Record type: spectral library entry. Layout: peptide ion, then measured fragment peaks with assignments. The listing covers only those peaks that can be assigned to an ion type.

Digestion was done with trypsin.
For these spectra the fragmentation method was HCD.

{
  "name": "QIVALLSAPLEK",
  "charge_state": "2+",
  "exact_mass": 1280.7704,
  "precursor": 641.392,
  "x": [486.295,214.156,129.103,644.366,147.114,757.452,324.193,242.151,1040.636,395.230,941.572,130.087,870.542,557.333,224.140,340.189,258.147,276.158,394.247,323.211,284.199,225.125],
  "ab": [100,89,69,45,43,42,41,37,33,30,30,26,22,21,21,18,17,16,13,13,12,12],
  "ann": ["y4","a2","y1-H2O","y6","y1","y7","b3-NH3","b2","y10","b4-NH3","y9","y1-NH3","y8","y5","b2-H2O","int PLE","y2-H2O","y2","b4-H2O","b3-H2O","int IVA","b2-NH3"]
}
Probability: 99%